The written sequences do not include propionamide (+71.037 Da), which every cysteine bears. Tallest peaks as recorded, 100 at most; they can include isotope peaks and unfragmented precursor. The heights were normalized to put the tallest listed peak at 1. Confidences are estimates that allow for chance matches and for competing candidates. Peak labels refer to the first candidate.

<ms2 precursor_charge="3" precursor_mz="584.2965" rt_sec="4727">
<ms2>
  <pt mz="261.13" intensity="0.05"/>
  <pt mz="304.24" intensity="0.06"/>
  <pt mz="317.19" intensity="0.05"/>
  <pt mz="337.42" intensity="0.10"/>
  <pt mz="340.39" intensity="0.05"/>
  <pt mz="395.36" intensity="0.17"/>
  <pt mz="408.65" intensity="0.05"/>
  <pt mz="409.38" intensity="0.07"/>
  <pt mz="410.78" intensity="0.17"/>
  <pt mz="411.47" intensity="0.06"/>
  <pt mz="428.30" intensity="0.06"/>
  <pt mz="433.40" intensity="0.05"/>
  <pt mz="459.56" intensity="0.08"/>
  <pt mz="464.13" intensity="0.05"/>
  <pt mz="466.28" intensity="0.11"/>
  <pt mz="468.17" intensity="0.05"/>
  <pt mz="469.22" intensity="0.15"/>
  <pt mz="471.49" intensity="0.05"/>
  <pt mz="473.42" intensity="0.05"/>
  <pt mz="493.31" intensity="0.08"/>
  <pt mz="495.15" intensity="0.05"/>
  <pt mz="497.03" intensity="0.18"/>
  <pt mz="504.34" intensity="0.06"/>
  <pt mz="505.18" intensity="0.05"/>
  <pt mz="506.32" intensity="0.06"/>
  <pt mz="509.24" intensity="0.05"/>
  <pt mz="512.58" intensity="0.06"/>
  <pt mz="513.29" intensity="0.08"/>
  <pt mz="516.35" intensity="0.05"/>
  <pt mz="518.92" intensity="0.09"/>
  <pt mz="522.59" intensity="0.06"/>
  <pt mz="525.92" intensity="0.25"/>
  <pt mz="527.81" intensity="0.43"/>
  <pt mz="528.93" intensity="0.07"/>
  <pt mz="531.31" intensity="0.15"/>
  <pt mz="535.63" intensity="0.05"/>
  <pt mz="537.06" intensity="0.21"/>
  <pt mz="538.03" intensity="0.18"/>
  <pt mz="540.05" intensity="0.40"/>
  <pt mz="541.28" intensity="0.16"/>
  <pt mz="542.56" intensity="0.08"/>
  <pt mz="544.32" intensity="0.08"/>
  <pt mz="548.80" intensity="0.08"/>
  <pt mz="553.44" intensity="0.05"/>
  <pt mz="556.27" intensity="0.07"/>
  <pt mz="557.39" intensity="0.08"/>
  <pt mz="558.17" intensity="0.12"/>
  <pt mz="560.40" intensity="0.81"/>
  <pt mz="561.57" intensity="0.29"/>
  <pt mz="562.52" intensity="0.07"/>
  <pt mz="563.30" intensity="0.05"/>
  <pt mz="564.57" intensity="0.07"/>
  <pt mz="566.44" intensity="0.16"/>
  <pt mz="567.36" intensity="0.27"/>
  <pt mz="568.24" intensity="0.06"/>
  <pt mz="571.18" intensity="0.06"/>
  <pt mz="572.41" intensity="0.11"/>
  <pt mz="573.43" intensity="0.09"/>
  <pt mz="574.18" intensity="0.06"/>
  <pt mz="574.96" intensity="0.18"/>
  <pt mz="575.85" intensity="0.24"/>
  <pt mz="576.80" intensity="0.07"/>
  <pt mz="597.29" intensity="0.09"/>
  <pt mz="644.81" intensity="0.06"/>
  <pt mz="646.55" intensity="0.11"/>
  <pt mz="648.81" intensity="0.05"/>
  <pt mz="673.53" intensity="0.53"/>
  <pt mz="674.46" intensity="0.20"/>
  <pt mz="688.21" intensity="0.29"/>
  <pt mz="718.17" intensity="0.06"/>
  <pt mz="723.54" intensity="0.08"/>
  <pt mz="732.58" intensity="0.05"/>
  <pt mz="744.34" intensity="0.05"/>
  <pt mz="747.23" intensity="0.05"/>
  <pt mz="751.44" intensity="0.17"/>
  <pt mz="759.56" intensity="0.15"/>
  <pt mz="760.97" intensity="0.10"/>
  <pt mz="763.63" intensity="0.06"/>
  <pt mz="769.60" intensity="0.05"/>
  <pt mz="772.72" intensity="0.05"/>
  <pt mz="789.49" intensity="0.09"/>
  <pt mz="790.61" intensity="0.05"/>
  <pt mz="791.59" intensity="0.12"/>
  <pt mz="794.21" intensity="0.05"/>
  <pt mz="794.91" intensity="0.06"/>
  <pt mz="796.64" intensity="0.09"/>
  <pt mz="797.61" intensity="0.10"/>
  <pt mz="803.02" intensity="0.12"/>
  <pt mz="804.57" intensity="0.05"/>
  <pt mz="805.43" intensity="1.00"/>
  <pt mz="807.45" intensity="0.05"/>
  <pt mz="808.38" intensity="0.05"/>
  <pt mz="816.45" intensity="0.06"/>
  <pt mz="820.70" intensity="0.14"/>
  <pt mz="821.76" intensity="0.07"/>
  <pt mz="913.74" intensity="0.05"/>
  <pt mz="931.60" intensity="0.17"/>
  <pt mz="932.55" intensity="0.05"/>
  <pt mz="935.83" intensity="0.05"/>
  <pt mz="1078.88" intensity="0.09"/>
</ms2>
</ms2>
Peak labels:
  560.40 y5
  673.53 y6 +I
  337.42 y6++
  820.70 y7 +F
  497.03 y9++ +GD
  553.44 y10++ +I
  688.21 y13++ +PGD
  646.55 b7
  759.56 b8 +I
  816.45 b9 +G
  931.60 b10 +D
  466.28 b10++
  540.05 b11++ +F
  803.02 b16++
  561.57 y5 13C
  674.46 y6 13C
  821.76 y7 13C
  932.55 b10 13C
Shortlist:
1) AAPHPGDIGDFINEGLK	high
Formula: C78H119N21O25 | Precursor mass error: -0.5 ppm | Bonds covered: 8 of 16 | Protein's organism: Homo sapiens | Observed mass: 1749.868 Da | Termini: one end was not made by the enzyme | Order taken from the database: A1-H4, P5-D7, N13-L16

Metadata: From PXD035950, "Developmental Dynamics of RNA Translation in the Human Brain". The biological source of the sample is Homo sapiens. Experimental condition: material: neurons. Digestion enzyme: trypsin. Setup: LTQ Orbitrap Velos, CID. Low-resolution MS/MS; allow 0.5 m/z on fragment masses.